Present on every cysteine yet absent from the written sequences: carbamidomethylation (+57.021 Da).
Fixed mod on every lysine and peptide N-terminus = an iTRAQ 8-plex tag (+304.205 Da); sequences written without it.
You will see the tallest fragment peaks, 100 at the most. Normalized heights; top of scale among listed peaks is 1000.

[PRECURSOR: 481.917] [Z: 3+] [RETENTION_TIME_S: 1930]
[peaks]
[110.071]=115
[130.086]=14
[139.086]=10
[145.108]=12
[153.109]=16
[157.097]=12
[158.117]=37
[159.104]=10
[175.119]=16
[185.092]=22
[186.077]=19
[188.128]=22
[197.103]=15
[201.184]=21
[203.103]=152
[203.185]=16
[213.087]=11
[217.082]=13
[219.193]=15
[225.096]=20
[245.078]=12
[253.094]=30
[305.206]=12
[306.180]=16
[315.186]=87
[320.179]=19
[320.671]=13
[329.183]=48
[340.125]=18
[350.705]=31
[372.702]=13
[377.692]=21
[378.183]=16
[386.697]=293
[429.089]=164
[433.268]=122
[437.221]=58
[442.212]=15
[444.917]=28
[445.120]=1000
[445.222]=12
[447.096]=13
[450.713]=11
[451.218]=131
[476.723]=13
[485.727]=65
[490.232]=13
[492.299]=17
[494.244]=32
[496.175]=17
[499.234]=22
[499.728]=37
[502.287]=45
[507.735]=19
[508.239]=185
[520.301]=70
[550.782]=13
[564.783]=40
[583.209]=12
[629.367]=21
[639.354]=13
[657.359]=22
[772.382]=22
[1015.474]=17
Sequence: QSHDENLISP
ID confidence: confident, 99%
PTMs: only the fixed ones; Calculated mass: 1442.7308 Da; Intensity explained: 46%; Bond coverage: 8 of 9; Source protein: Cytosolic Fe-S cluster assembly factor NUBP1 (Nubp1, Q5I0L4)
Assigned peaks: 386.70 [b4^2] | 508.24 [b6^2] | 203.10 [y2] | 451.22 [b5^2] | 433.27 [b1] | 110.07 [immonium H] | 520.30 [b2] | 329.18 [b3^2] | 502.29 [b2-18] | 564.78 [b7^2] | 499.73 [b6-17^2] | 253.09 [internal HD] | 499.23 [b6-18^2] | 772.38 [b4] | 185.09 [y2-18] | 657.36 [b3] | 377.69 [b4-18^2] | 629.37 [a3] | 225.10 [internal SH] | 320.18 [b3-18^2] | 340.13 [internal SHD] | 1015.47 [b6] | 496.18 [internal HDEN] | 378.18 [b4-17^2] | 197.10 [internal SH-28] | 442.21 [b5-18^2] | 639.35 [b3-18] | 217.08 [internal DE-28] | 320.67 [b3-17^2] | 305.21 [intact tag] | 245.08 [internal DE]

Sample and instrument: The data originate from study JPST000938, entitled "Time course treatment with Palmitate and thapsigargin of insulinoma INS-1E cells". The sample under study is from Rattus rattus. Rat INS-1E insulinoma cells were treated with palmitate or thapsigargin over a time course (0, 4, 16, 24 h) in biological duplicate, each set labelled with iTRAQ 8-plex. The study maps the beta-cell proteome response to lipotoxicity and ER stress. Experimental condition: material: INS-1E insulinoma cells; strain: INS-1E. The digest was prepared with trypsin. Instrument and fragmentation method: LTQ Orbitrap Velos, HCD.